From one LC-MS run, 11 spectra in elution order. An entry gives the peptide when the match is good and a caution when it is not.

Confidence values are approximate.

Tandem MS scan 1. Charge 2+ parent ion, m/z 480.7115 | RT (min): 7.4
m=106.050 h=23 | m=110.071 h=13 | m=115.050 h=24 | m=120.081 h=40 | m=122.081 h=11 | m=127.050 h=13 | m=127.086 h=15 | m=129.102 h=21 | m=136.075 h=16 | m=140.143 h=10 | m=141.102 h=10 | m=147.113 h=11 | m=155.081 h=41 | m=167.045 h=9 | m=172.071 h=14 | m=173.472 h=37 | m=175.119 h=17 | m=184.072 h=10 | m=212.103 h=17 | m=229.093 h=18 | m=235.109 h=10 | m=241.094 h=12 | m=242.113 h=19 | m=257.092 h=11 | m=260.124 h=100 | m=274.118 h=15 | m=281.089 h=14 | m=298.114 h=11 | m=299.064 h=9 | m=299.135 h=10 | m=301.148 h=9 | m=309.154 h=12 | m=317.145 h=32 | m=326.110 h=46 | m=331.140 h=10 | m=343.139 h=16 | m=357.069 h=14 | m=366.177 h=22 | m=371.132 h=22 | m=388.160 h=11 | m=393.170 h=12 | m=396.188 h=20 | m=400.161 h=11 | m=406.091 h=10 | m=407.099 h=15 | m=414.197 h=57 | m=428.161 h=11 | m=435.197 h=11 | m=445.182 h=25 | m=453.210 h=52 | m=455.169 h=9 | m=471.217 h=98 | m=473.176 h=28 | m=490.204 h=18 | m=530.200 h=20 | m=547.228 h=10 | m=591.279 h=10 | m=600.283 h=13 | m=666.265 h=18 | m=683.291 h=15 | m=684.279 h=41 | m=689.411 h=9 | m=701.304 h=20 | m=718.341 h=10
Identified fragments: 106.050: y1, 260.124: y3, 317.145: y4, 414.197: y5, 471.217: y6, 115.050: b2, 172.071: b3, 229.093: b4, 343.139: b5, 490.204: b6, 547.228: b7, 701.304: b9, 242.113: y3-H2O, 299.135: y4-H2O, 396.188: y5-H2O, 453.210: y6-H2O, 600.283: y7-H2O, 326.110: b5-NH3, 473.176: b6-NH3, 530.200: b7-NH3, 683.291: b9-H2O, 684.279: b9-NH3, 127.086: int. GP-CO, 155.081: int. GP, 212.103: int. GPG, 309.154: int. GPGP, 120.081: immonium F
Leading candidate: GGGGNFGPGPGS, 99%
Theoretical neutral mass: 959.4097 Da
Precursor error: -1.3 ppm
Backbone bonds with an ion: 9 of 11
Protein: Heterogeneous nuclear ribonucleoproteins A2/B1 (Hnrnpa2b1, O88569)
Organism: Mus musculus

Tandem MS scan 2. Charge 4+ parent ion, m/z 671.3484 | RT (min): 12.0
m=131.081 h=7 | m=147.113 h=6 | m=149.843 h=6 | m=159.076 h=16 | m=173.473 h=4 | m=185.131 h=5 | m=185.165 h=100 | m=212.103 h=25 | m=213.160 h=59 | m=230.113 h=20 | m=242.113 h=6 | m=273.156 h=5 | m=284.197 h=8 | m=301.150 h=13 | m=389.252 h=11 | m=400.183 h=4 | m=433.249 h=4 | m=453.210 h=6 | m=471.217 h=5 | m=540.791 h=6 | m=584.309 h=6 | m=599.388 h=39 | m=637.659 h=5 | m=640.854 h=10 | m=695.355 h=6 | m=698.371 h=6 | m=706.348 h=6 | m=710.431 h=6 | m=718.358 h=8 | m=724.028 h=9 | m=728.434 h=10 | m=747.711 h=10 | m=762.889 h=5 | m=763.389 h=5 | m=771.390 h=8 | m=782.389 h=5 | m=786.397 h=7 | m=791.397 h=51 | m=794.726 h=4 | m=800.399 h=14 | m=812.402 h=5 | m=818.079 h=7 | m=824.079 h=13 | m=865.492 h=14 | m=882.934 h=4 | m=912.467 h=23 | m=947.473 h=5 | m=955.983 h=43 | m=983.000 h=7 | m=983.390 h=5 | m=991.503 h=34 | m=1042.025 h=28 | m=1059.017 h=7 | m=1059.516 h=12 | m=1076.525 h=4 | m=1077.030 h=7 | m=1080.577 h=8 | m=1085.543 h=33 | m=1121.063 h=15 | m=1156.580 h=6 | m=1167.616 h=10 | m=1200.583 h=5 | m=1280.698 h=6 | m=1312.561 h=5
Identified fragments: 147.113: y1, 389.252: y2, 599.388: y4, 728.434: y5, 865.492: y6, 433.249: y6++, 1080.577: y8, 540.791: y8++, 1167.616: y9, 584.309: y9++, 1280.698: y10, 640.854: y10++, 698.371: y11++, 762.889: y12++, 791.397: y13++, 912.467: y14++, 955.983: y15++, 637.659: y15+++, 991.503: y16++, 1042.025: y17++, 1085.543: y18++, 724.028: y18+++, 1121.063: y19++, 747.711: y19+++, 1156.580: y20++, 771.390: y20+++, 800.399: y21+++, 824.079: y22+++, 213.160: b2, 284.197: b3, 782.389: y13-H2O++, 947.473: y15-NH3++, 1077.030: y18-NH3++, 185.165: a2, 131.081: int. AS-CO, 159.076: int. AS, 185.131: int. LA, 212.103: int. ASA-H2O, 230.113: int. ASA, 301.150: int. ASAA, 763.389: y12++ iso1
Leading candidate: VLASAASTASK[+114.0429]GEDLSSQHEPLK[+114.0429]K, 90%
Theoretical neutral mass: 2681.3620 Da
Precursor error: +0.9 ppm
Backbone bonds with an ion: 20 of 23
Protein: Solute carrier organic anion transporter family member 2B1 (Slco2b1, Q8BXB6)
Organism: Mus musculus

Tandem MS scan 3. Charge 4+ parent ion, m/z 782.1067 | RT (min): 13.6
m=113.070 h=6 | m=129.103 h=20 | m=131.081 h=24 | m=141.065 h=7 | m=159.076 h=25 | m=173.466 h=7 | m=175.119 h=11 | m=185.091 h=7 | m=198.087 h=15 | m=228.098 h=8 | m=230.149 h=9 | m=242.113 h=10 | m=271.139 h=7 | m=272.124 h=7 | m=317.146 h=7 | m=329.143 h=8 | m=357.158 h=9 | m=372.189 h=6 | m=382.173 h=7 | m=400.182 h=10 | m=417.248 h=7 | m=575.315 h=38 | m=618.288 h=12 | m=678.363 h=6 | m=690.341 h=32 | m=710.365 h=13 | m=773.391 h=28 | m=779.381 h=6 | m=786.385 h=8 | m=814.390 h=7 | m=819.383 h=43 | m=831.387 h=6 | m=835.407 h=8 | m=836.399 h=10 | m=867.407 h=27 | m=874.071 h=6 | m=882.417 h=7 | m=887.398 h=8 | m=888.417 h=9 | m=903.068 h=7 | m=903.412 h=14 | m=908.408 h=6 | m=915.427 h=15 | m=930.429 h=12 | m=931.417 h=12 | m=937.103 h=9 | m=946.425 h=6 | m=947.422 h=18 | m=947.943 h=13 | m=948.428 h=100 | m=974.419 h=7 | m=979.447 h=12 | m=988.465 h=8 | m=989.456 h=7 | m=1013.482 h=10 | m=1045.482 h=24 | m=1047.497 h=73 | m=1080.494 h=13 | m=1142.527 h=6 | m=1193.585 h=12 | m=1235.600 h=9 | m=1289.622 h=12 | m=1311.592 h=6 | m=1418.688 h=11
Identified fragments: 175.119: y1, 417.248: y3, 575.315: y5, 690.341: y6, 819.383: y7, 948.428: y8, 1047.497: y9, 1289.622: y10, 1418.688: y11, 867.407: y14++, 947.422: y15++, 1045.482: y17++, 874.071: y22+++, 903.068: y23+++, 989.456: y26+++, 159.076: b2, 317.146: b4, 930.429: y8-H2O, 931.417: y8-NH3, 835.407: y14-CH4SO++, 915.427: y15-CH4SO++, 1013.482: y17-CH4SO++, 141.065: b2-H2O, 198.087: b3-H2O, 400.182: b5-H2O, 1080.494: b20-NH3++, 131.081: a2, 230.149: int. TK, 357.158: int. PVC[+57.0215], 372.189: int. EK[+114.0429], 618.288: int. M[+15.9949]EK[+114.0429]V, 786.385: int. PAM[+15.9949]EK[+114.0429]V
Leading candidate: ASGTTSN[+0.9840]GETKPVC[+57.0215]PAM[+15.9949]EK[+114.0429]VEEDGTLER via the M+1 peak, 90%
Theoretical neutral mass: 3123.3972 Da
Backbone bonds with an ion: 16 of 27
Protein: Sodium- and chloride-dependent GABA transporter 2 (Slc6a13, P31649)
Organism: Mus musculus

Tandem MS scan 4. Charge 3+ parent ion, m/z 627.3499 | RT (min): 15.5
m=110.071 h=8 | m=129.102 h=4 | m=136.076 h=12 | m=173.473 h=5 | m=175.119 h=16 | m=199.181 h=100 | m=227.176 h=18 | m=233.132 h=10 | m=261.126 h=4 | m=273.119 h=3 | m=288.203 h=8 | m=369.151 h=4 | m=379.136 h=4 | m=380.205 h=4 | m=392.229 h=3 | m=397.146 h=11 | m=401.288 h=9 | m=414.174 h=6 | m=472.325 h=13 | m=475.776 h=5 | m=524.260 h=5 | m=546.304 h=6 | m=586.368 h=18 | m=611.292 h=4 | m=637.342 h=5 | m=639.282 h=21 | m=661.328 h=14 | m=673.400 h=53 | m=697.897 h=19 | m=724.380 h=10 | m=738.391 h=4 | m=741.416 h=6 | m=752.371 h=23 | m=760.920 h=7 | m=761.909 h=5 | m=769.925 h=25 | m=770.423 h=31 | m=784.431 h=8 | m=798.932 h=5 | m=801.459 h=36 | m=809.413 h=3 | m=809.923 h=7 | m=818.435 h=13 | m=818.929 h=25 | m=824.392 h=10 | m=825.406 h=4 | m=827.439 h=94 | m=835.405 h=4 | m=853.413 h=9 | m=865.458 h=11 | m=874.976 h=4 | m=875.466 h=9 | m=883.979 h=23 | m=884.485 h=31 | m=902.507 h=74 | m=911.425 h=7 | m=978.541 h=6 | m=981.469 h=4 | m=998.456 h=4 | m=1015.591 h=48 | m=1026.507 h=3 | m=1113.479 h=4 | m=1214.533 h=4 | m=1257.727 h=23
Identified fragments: 175.119: y1, 288.203: y2, 401.288: y3, 472.325: y4, 586.368: y5, 673.400: y6, 801.459: y7, 902.507: y8, 1015.591: y9, 1257.727: y10, 697.897: y11++, 741.416: y12++, 769.925: y13++, 827.439: y14++, 883.979: y15++, 227.176: b2, 865.458: b7, 978.541: b8, 784.431: y7-NH3, 392.229: y7-H2O++, 760.920: y13-H2O++, 818.435: y14-H2O++, 818.929: y14-NH3++, 874.976: y15-H2O++, 875.466: y15-NH3++, 199.181: a2, 273.119: int. SNA, 380.205: int. HK[+114.0429], 397.146: int. DGSH, 524.260: int. GSHK[+114.0429], 110.071: immonium H, 770.423: y13++ iso1, 884.485: y15++ iso1
Leading candidate: LIDGSHK[+114.0429]ITQSNAILR, 99%
Theoretical neutral mass: 1879.0276 Da
Precursor error: +0.2 ppm
Backbone bonds with an ion: 15 of 15

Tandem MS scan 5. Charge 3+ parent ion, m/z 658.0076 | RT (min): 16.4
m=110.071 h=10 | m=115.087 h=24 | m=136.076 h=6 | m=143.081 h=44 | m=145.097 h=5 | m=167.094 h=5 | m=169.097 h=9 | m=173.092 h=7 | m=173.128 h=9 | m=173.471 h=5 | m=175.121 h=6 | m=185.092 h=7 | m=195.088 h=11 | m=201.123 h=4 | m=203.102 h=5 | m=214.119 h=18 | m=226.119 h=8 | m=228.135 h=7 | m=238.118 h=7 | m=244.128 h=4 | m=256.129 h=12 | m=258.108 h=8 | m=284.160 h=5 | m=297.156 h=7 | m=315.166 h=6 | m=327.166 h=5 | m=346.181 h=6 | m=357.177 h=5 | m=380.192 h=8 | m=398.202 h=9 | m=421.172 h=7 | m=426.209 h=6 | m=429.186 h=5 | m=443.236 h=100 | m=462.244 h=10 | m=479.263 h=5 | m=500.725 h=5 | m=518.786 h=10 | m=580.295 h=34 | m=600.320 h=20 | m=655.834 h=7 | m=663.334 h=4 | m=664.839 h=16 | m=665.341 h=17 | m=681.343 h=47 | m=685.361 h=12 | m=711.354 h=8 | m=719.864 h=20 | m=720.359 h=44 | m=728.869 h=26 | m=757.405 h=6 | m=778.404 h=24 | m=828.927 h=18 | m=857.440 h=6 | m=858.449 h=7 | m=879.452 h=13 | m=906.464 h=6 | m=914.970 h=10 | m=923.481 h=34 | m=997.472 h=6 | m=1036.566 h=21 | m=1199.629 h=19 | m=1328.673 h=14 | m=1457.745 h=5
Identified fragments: 175.121: y1, 346.181: y3, 443.236: y4, 580.295: y5, 681.343: y6, 923.481: y7, 462.244: y7++, 1036.566: y8, 518.786: y8++, 1199.629: y9, 600.320: y9++, 1328.673: y10, 664.839: y10++, 728.869: y11++, 778.404: y12++, 828.927: y13++, 879.452: y14++, 914.970: y15++, 143.081: b2, 214.119: b3, 315.166: b4, 426.209: y4-NH3, 663.334: y6-H2O, 655.834: y10-H2O++, 719.864: y11-H2O++, 720.359: y11-NH3++, 297.156: b4-H2O, 398.202: b5-H2O, 115.087: a2, 145.097: int. AT-CO, 173.092: int. AT, 173.128: int. TV-CO, 185.092: int. TT-H2O, 201.123: int. TV, 203.102: int. TT, 226.119: int. AAT-H2O, 228.135: int. VQ, 244.128: int. AAT, 258.108: int. QE, 357.177: int. VQE, 421.172: int. QEY, 110.071: immonium H, 136.076: immonium Y, 665.341: y10++ iso1
Leading candidate: AAATTVQEYLK[+114.0429]THPGNR via the M+1 peak, 99%
Theoretical neutral mass: 1969.9970 Da
Backbone bonds with an ion: 14 of 16
Protein: Villin-1 (Vil1, Q62468)
Organism: Mus musculus

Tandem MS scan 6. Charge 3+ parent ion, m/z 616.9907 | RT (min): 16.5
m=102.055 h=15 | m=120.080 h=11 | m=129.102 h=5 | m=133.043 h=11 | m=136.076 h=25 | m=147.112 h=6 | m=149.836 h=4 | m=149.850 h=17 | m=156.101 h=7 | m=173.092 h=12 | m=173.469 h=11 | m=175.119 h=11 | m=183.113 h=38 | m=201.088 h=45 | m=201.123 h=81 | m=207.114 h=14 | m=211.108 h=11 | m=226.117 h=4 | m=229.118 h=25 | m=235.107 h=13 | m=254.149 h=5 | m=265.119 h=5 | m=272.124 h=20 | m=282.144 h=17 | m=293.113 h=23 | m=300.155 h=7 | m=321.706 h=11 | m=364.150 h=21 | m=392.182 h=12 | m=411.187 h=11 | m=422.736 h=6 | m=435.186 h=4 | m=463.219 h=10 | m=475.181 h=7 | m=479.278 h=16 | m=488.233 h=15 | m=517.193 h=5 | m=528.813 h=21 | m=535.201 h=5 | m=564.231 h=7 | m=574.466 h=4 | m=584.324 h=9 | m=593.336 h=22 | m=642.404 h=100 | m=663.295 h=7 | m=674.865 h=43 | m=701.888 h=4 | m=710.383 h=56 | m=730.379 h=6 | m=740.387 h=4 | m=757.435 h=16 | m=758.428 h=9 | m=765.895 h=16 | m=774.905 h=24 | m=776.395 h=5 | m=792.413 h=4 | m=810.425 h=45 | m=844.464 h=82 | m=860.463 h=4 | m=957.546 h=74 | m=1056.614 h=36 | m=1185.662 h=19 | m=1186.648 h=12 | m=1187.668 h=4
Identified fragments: 175.119: y1, 642.404: y4, 321.706: y4++, 757.435: y5, 844.464: y6, 422.736: y6++, 957.546: y7, 479.278: y7++, 1056.614: y8, 528.813: y8++, 1185.662: y9, 593.336: y9++, 674.865: y10++, 710.383: y11++, 774.905: y12++, 810.425: y13++, 229.118: b2, 300.155: b3, 663.295: b6, 584.324: y9-H2O++, 765.895: y12-H2O++, 211.108: b2-H2O, 282.144: b3-H2O, 411.187: b4-H2O, 102.055: a1, 201.123: a2, 173.092: int. AE-CO, 201.088: int. AE, 207.114: int. AY-CO, 235.107: int. AY, 265.119: int. YE-CO, 272.124: int. AEA, 293.113: int. YE, 364.150: int. EAY, 392.182: int. YEV, 435.186: int. AEAY, 463.219: int. AYEV, 136.076: immonium Y
Leading candidate: EVAEAYEVLSDPK[+114.0429]KR via the M+1 peak, 60% / EVAEAYEVLSDPKK[+114.0429]R via the M+1 peak, 40%
Too few site-determining ions to place the modification firmly.
Protein: DnaJ homolog subfamily B member 4 (Dnajb4, Q9D832)
Organism: Mus musculus

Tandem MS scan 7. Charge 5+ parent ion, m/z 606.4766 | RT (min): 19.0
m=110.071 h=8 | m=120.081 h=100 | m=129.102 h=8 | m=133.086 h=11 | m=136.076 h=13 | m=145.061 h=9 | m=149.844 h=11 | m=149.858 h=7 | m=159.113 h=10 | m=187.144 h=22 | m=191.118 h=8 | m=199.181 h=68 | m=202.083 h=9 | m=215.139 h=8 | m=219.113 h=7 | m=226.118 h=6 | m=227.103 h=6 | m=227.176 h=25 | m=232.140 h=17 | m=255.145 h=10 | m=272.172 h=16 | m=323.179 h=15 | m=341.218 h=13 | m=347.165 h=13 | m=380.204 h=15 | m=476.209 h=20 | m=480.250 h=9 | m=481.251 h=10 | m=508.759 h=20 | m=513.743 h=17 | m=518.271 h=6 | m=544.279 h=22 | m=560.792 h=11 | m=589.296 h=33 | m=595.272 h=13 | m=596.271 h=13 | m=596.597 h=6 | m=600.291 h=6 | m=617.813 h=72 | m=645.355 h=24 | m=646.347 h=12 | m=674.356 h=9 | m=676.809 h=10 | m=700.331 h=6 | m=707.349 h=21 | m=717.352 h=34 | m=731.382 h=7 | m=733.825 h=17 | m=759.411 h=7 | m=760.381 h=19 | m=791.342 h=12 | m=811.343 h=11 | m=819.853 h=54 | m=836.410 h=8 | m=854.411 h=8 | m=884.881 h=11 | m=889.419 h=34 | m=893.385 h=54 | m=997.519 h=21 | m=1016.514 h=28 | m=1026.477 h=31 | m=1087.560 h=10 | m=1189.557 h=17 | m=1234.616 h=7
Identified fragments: 272.172: y2, 645.355: y6, 323.179: y6++, 760.381: y7, 889.419: y8, 1026.477: y9, 513.743: y9++, 1189.557: y10, 595.272: y10++, 676.809: y11++, 733.825: y12++, 791.342: y13++, 819.853: y14++, 893.385: y15++, 380.204: b2, 481.251: b3, 707.349: b5, 854.411: b6, 255.145: y2-NH3, 811.343: y14-NH3++, 884.881: y15-NH3++, 836.410: b6-H2O, 145.061: int. SG, 202.083: int. SGG, 227.103: int. PE, 110.071: immonium H, 120.081: immonium F, 136.076: immonium Y
Leading candidate: K[+114.0429]HTPEFSGGSVFGDNYYHEDGGMKPR via the M+2 peak, 99%
Theoretical neutral mass: 3025.3413 Da
Backbone bonds with an ion: 15 of 25
Protein: Coiled-coil domain-containing protein 50 (Ccdc50, Q810U5)
Organism: Mus musculus

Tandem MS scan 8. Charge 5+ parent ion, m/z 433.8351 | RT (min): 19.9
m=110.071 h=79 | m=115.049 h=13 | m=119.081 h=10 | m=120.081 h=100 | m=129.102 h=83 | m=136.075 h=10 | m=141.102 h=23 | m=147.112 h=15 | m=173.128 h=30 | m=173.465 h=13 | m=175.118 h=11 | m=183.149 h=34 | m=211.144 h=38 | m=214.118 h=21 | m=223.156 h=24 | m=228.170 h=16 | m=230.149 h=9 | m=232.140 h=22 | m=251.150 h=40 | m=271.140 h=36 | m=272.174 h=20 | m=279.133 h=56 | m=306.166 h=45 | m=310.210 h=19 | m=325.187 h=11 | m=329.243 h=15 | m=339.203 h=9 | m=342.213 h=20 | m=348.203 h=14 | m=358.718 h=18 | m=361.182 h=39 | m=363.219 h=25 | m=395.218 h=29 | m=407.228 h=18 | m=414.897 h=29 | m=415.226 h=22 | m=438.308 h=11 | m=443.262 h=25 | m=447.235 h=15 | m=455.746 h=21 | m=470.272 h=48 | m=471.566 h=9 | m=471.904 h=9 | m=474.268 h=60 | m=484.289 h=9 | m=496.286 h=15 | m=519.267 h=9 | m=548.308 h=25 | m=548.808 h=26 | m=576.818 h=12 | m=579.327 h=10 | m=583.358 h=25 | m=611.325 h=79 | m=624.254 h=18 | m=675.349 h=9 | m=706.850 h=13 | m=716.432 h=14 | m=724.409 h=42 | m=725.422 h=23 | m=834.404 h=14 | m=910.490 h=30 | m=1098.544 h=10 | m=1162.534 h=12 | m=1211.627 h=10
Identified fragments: 147.112: y1, 395.218: y6++, 1162.534: y9, 706.850: y11++, 471.566: y11+++, 342.213: b2, 443.262: b3, 129.102: y1-H2O, 230.149: y2-CH4SO, 363.219: y6-CH4SO++, 1098.544: y9-CH4SO, 1211.627: y10-CH4SO, 325.187: b2-NH3, 110.071: immonium H, 471.904: y11+++ iso1
Leading candidate: VK[+114.0429]TVPLHLEEDIRPEM[+15.9949]K via the M+1 peak, 60%

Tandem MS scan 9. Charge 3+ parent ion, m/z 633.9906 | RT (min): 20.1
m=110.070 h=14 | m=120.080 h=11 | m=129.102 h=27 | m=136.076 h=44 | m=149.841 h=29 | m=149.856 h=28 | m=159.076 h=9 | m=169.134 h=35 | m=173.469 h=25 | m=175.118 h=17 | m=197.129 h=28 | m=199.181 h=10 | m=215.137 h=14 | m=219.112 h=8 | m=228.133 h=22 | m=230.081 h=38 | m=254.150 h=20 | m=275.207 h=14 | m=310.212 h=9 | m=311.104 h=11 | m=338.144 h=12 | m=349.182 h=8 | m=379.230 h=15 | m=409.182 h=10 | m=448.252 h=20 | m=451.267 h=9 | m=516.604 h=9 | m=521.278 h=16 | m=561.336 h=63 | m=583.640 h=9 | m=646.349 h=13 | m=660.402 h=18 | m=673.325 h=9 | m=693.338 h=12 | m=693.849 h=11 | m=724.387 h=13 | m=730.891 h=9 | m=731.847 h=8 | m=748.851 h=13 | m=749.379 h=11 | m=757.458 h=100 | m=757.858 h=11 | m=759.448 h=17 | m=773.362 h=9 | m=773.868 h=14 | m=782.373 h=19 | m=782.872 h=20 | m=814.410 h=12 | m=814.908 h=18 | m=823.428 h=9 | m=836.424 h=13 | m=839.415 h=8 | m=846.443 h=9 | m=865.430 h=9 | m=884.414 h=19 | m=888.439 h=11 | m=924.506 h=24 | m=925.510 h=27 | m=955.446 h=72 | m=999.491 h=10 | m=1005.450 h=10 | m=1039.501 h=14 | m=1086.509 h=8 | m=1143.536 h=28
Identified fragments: 275.207: y2, 521.278: y4, 749.379: y6, 836.424: y7, 999.491: y8, 1086.509: y9, 1143.536: y10, 693.338: y11++, 757.858: y12++, 814.410: y13++, 159.076: b2, 129.102: y1-H2O, 748.851: y12-H2O++, 254.150: b3-H2O, 136.076: immonium Y, 814.908: y13++ iso1
Leading candidate: GTILEK[+114.0429]GSYSDLMDKK via the M+1 peak, 99%
Theoretical neutral mass: 1897.9455 Da
Backbone bonds with an ion: 11 of 15

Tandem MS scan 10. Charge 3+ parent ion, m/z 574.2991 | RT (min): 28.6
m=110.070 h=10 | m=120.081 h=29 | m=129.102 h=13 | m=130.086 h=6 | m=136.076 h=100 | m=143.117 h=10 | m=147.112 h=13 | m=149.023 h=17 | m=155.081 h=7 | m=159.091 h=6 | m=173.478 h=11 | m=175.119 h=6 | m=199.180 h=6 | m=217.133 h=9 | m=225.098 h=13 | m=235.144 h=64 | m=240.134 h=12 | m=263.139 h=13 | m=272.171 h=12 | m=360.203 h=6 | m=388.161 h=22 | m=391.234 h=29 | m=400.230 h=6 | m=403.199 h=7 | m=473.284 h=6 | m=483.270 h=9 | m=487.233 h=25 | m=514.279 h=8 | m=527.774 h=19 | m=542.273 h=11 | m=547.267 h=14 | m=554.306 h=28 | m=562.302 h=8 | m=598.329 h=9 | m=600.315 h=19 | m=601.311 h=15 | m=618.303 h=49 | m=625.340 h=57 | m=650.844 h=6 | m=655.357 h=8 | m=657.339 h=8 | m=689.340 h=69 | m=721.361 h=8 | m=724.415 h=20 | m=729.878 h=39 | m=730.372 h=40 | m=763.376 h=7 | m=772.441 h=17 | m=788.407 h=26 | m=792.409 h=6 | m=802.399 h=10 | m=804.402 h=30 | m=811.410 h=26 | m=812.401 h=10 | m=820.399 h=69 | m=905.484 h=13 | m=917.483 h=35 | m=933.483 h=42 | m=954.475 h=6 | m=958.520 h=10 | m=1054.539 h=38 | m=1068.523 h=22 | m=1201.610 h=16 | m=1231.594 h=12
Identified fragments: nothing assigned
Leading candidate: unassigned

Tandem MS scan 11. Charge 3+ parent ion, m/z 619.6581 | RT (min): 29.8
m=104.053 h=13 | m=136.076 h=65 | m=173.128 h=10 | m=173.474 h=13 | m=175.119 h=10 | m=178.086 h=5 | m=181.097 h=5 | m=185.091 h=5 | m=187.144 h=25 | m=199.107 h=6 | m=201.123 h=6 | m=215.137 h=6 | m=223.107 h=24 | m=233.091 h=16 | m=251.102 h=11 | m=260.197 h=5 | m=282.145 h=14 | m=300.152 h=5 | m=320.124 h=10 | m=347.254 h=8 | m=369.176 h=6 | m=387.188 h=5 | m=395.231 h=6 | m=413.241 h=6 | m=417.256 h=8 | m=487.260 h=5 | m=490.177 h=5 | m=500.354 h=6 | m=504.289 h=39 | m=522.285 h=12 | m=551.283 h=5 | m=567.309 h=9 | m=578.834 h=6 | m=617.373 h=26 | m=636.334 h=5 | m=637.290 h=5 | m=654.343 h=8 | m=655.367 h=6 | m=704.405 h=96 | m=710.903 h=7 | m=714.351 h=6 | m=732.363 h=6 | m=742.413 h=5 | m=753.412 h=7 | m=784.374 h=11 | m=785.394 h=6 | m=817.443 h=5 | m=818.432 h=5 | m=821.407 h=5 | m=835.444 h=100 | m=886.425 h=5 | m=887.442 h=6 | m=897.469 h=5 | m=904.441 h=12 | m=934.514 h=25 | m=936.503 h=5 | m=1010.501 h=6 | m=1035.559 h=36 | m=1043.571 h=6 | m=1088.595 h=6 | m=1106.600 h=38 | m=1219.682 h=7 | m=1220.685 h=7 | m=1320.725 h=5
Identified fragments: 175.119: y1, 417.256: y2, 504.289: y3, 617.373: y4, 704.405: y5, 835.444: y6, 934.514: y7, 1035.559: y8, 1106.600: y9, 1219.682: y10, 1320.725: y11, 251.102: b2, 821.407: b8, 487.260: y3-NH3, 1088.595: y9-H2O, 233.091: b2-H2O, 320.124: b3-H2O, 904.441: b9-H2O, 223.107: a2, 173.128: int. TV-CO, 181.097: int. PT-H2O, 185.091: int. SP, 187.144: int. TI-CO, 199.107: int. PT, 201.123: int. TV, 215.137: int. TI, 387.188: int. SPTT, 413.241: int. PTTI, 104.053: immonium M, 136.076: immonium Y, 1220.685: y10 iso1
Leading candidate: YSSPTTIATVMSLSK[+114.0429]R via the M+1 peak, 99%
Theoretical neutral mass: 1854.9509 Da
Backbone bonds with an ion: 12 of 15
Protein: Peroxisomal bifunctional enzyme (Ehhadh, Q9DBM2)
Organism: Mus musculus

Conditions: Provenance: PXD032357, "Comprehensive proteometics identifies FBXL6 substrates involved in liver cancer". Sample organism: Mus musculus. Sample conditions: material: liver tissue; health: hepatocellular carcinoma. Enzyme used for proteolysis: trypsin. Acquisition details: instrument Orbitrap Fusion, fragmentation HCD.